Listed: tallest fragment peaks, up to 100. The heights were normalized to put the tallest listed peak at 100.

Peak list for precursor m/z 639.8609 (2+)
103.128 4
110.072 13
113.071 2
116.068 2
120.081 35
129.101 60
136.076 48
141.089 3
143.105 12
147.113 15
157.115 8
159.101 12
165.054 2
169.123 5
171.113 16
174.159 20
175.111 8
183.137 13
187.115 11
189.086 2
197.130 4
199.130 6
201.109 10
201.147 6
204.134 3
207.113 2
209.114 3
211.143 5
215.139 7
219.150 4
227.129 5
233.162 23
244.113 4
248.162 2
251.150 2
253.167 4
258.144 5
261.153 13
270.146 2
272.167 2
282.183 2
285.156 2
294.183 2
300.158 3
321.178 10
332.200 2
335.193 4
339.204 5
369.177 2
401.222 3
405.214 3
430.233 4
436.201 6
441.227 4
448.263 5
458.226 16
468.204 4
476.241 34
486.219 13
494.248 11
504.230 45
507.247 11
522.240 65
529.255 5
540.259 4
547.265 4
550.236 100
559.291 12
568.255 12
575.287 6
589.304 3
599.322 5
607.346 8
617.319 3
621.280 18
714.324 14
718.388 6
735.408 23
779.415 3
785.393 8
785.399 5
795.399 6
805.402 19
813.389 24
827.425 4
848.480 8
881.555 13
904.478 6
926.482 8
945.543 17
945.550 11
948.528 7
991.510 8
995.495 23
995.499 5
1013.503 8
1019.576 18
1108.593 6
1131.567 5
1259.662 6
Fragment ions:
- 129.101: y1-H2O
- 136.076: immonium Y
- 147.113: y1
- 171.113: b2
- 248.162: y2
- 607.346: y5
- 718.388: y6-NH3
- 735.408: y6
- 848.480: y7
- 945.543: y8
- 1108.593: y9
Hits:
  VAYPIQLM[+15.9949]VTK, probability 0.85
  something unlisted, probability 0.15
PTMs: oxidation on M8
Formula: C59H99N13O16S
Monoisotopic mass: 1277.7053 Da
Mass error: +1.5 ppm
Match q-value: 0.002
Precursor neutral mass: 1277.707 Da

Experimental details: Proteins were proteolysed with trypsin.